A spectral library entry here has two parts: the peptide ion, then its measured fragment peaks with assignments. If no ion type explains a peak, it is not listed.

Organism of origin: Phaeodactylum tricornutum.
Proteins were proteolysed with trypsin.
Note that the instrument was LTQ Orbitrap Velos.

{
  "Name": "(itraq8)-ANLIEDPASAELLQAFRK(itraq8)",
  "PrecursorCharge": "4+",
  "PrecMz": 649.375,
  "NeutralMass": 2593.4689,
  "moz": [102.055, 228.134, 243.135, 305.211, 451.315, 490.289, 533.840, 545.652, 590.379, 603.374, 654.897, 690.416, 716.458, 733.933, 769.454, 817.978, 845.499, 875.490, 940.012, 960.527],
  "rel_int": [98, 55, 53, 134, 457, 302, 84, 377, 176, 684, 281, 280, 146, 430, 252, 999, 125, 313, 608, 323],
  "ion": ["Imm-E", "NL internal", "IE internal", "whole tag", "y1", "b2", "y6²⁺", "y12³⁺", "y7²⁺", "b3", "y8²⁺", "y9²⁺", "b4", "y10²⁺", "y11²⁺", "y12²⁺", "b5", "y13²⁺", "y14²⁺", "b6"]
}
Posterior probability: 0.99

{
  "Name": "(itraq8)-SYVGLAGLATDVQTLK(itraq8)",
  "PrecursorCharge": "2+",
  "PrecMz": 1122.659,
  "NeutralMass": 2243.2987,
  "moz": [136.076, 242.149, 270.108, 288.119, 299.172, 305.210, 392.241, 451.314, 527.311, 537.294, 555.304, 564.398, 626.378, 654.373, 665.450, 711.395, 776.486, 793.504, 796.482, 824.478, 892.566, 895.515, 952.539, 1007.599, 1037.624, 1065.625, 1108.659, 1136.673, 1352.736, 1451.798],
  "rel_int": [104, 80, 99, 91, 98, 238, 884, 857, 567, 391, 979, 250, 311, 773, 265, 999, 79, 130, 356, 722, 124, 495, 705, 73, 106, 333, 71, 144, 310, 89],
  "ion": ["Imm-Y", "GLA internal", "ATD-H2O internal", "ATD internal", "GLAG internal", "whole tag", "b1", "y1", "a2", "b2-H2O", "b2", "y2", "a3", "b3", "y3", "b4", "y4-NH3", "y4", "a5", "b5", "y5", "b6", "b7", "y6", "a8", "b8", "y7", "b9", "b11", "b12"]
}
Posterior probability: 0.99

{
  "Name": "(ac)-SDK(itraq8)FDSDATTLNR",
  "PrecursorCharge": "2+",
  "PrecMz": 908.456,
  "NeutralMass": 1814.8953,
  "moz": [112.087, 158.092, 175.118, 227.065, 272.134, 289.162, 385.222, 402.247, 503.291, 604.339, 658.344, 675.376, 790.400, 877.435, 992.455],
  "rel_int": [131, 252, 874, 276, 436, 126, 111, 95, 162, 161, 84, 999, 168, 590, 276],
  "ion": ["Imm-R-NH3", "y1-NH3", "y1", "b2-H2O", "y2-NH3", "y2", "y3-NH3", "y3", "y4", "y5", "y6-NH3", "y6", "y7", "y8", "y9"]
}
Posterior probability: 0.99

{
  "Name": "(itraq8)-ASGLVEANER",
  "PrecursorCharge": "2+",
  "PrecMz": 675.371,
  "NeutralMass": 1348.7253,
  "moz": [102.054, 112.087, 158.091, 175.118, 258.142, 315.128, 376.244, 401.177, 445.267, 463.281, 489.240, 520.299, 618.279, 633.385, 717.337, 887.452, 974.491],
  "rel_int": [107, 150, 149, 999, 102, 66, 330, 100, 59, 274, 341, 111, 136, 220, 85, 136, 211],
  "ion": ["Imm-E", "Imm-R-NH3", "y1-NH3", "y1", "SGL internal", "EAN internal", "b1", "y3-NH3", "b2-H2O", "b2", "y4", "b3", "y5", "b4", "y6", "y8", "y9"]
}
Posterior probability: 0.99